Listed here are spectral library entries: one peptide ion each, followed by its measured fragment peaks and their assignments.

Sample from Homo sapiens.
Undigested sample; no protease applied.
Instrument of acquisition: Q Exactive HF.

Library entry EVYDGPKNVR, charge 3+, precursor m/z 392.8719
```
(183.113,100)
(136.076,91) [imm(Y)]
(84.081,85) [imm(K-NH3)]
(670.398,53) [y6]
(948.487,25) [y8]
(785.423,24) [y7]
(129.102,18)
(84.045,18) [imm(E-H2O)]
(1047.447,17)
(130.783,16)
(299.046,12)
(201.123,12) [a2]
(102.055,11) [a1]
(175.119,10) [y1]
(86.097,10)
(613.376,10) [y5]
(388.229,10) [y3]
(149.023,9)
(83.700,9)
(516.323,7) [y4]
(130.771,7)
(279.097,6)
(251.102,5)
(211.108,5) [b2-H2O]
(127.087,5)
(349.086,5)
(209.928,5)
(193.097,5)
(83.694,5)
(226.155,4)
(233.092,4)
(434.723,4)
(155.118,4)
(175.087,4)
(138.091,4)
(83.708,4)
(209.938,4)
(104.053,4)
(614.247,3)
(115.087,3)
(333.060,3)
(523.149,3)
(465.740,3) [y8-H2O²⁺]
(367.015,3)
(168.037,3)
(527.114,3)
(283.039,2)
(177.742,2)
(217.173,2)
```
Chance of being right: 0.99

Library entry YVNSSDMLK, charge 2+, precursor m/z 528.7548
```
(136.076,100) [imm(Y)]
(235.144,100) [a2]
(794.371,68) [y7]
(1055.649,33)
(86.097,28) [imm(L/I)]
(129.103,23) [y1-H2O]
(956.582,19)
(110.072,19)
(84.081,18) [imm(K-NH3)]
(680.328,17) [y6]
(263.139,14) [b2]
(777.343,13) [y7-NH3]
(893.442,13) [y8]
(597.299,9)
(391.237,8) [y3]
(147.113,8) [y1]
(215.139,7)
(404.141,7) [internal NSSD]
(118.087,6)
(260.197,6) [y2]
(593.296,6) [y5]
(627.357,5)
(227.103,5)
(1038.623,5)
(120.081,5)
(132.102,4)
(535.182,4)
(84.045,4)
(83.707,4)
(506.265,4) [y4]
(459.184,4)
(920.450,4)
(441.233,4)
(130.790,3)
(130.086,3) [y1-NH3]
(159.092,3)
(104.053,3) [imm(M)]
(202.082,3) [internal NS]
(615.310,3)
(102.055,3)
(87.056,3) [imm(N)]
(648.266,3) [b6-H2O]
(919.461,3)
(130.775,3)
(610.332,3)
(496.252,3)
(101.072,3)
(776.359,3) [y7-H2O]
(518.156,3)
(197.128,2)
(243.134,2)
(853.453,2)
(188.070,2)
(143.118,2)
(939.456,2)
(631.238,2)
(203.139,2)
(201.124,2)
(205.097,2)
(173.081,2)
(231.098,2)
(157.133,2)
(74.061,2)
(598.403,2)
```
Chance of being right: 0.99